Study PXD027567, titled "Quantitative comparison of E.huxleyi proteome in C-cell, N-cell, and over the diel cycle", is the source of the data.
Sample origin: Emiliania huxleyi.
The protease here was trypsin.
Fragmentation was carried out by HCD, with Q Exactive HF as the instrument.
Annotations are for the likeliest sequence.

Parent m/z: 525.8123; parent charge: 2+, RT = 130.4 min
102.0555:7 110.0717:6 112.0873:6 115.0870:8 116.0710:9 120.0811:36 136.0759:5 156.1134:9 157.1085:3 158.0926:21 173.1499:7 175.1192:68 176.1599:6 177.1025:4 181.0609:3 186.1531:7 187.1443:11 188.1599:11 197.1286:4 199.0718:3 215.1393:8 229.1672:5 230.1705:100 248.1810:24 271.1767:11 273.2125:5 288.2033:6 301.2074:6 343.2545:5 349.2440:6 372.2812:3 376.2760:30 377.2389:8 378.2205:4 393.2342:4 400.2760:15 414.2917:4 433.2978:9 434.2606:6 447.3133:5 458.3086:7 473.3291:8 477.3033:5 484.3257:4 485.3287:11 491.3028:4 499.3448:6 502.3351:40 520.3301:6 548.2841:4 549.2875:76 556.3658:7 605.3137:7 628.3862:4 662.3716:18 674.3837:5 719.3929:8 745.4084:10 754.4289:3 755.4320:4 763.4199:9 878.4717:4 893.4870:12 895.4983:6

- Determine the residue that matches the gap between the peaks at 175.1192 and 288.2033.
  Peak-to-peak difference 113.0841; matches leucine or isoleucine (L/I), residue mass 113.0841.

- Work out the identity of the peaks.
  175.1192 y1
288.2033 y2
502.3351 y4
674.3837 y6
377.2389 b1
434.2606 b2
549.2875 b3
662.3716 b4
763.4199 b5
157.1085 y1-H2O
158.0926 y1-NH3
271.1767 y2-NH3
484.3257 y4-H2O
745.4084 b5-H2O
349.2440 a1
187.1443 internal IT-CO
197.1286 internal IT-H2O
215.1393 internal IT
112.0873 immonium R-NH3
120.0811 immonium F
230.1705 intact tag

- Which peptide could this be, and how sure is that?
  [TMT6plex]-FGDITLR
Certainty: 99%
Alternatives: none close

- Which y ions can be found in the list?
  y1, y2, y4 and y6.

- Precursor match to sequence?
  Since the calculated m/z is 525.8109, the error works out to +2.7 ppm.